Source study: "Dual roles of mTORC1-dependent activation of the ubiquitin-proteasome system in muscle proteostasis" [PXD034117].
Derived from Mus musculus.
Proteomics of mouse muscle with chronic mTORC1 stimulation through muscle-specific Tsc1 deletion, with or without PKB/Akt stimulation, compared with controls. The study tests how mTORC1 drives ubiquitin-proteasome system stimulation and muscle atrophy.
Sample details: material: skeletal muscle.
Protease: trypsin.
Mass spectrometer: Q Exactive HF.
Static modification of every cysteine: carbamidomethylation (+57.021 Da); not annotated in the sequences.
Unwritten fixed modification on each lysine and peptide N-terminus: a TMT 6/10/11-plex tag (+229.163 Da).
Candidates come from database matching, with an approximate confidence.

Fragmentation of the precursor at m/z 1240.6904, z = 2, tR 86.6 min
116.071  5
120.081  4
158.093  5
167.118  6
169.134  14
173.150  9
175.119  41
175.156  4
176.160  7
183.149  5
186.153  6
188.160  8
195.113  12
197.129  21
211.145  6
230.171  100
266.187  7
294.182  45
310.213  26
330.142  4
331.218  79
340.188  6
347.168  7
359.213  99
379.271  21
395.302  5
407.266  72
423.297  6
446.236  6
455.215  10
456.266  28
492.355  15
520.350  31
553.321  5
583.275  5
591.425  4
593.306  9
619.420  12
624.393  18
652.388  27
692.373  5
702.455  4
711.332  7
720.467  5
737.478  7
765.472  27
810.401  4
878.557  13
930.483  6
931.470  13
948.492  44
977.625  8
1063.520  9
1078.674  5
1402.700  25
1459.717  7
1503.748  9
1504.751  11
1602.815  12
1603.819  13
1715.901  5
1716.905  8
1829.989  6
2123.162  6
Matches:
1. EPPVLIVTPLEDQQVFVGDR - 99%
PTMs: only the fixed ones; Monoisotopic mass: 2479.3525 Da; Explained intensity: 88%; Bonds covered: 15 of 19; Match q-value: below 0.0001; Source protein: Myosin-binding protein C, fast-type (Mybpc2, Q5XKE0); Residues whose order the peaks leave open: P9-E11, G18-D19
Annotated peaks:
120.081  imm. F
158.093  y1-NH3
167.118  internal-PP-CO
169.134  internal-PV-CO
175.119  y1
183.149  internal-PL-CO
195.113  internal-PP
197.129  internal-PV
211.145  internal-PL
230.171  intact tag
294.182  internal-PPV
310.213  internal-PVL
330.142  y3-NH3
331.218  a1
340.188  internal-PLE
347.168  y3
359.213  b1
407.266  internal-PPVL
423.297  internal-PVLI
446.236  y4
455.215  internal-PLED
456.266  b2
520.350  internal-PPVLI
553.321  b3
583.275  internal-PLEDQ
593.306  y5
619.420  internal-PPVLIV
624.393  a4
652.388  b4
692.373  y6
711.332  internal-PLEDQQ
737.478  a5
765.472  b5
878.557  b6
930.483  y8-H2O
931.470  y8-NH3
948.492  y8
977.625  b7
1063.520  y9
1078.674  b8
1402.700  y12
1503.748  y13
1504.751  y13 iso1
1602.815  y14
1603.819  y14 iso1
1715.901  y15
1716.905  y15 iso1